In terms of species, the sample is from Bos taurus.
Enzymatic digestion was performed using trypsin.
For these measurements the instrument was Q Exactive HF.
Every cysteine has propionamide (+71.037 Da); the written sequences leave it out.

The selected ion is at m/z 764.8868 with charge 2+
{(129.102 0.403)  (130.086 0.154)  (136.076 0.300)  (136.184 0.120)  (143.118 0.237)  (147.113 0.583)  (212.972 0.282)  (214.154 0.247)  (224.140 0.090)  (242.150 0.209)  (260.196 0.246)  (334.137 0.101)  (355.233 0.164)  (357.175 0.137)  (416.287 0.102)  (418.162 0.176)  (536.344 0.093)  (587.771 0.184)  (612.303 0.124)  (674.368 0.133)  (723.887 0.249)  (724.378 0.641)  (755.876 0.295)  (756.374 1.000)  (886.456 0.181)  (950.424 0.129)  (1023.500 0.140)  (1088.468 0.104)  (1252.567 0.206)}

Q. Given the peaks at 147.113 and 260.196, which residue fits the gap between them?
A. The peaks are 113.083 apart, matching leucine or isoleucine (L/I) with residue mass 113.084.

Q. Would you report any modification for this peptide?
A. Yes, report oxidation on M6.

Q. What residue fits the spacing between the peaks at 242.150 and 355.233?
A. gap=113.083; residue=leucine or isoleucine (L/I); residue mass=113.084

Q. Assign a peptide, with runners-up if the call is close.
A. QLLSHM[Oxidation]EEEGVIK (confidence 99%)

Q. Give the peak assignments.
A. 756.37: prec-NH3^2, 147.11: y1, 129.10: y1-H2O, 755.88: prec-H2O^2, 214.15: a2, 260.20: y2, 242.15: b2, 1252.57: b11-NH3, 587.77: y10^2, 355.23: b3, 130.09: y1-NH3, 674.37: y6, 416.29: y4, 224.14: b2-H2O

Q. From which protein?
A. Phosphoenolpyruvate carboxykinase, cytosolic [GTP] (PCK1, Q8HYZ4), residues 55 to 67.

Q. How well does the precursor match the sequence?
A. Taking 764.8874 as the calculated m/z, the error equals -0.8 ppm.

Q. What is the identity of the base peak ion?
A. Assignment for m/z 756.374: prec-NH3^2, i.e. the whole peptide after loss of ammonia.

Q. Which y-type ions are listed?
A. y1, y2, y4, y6 and y10.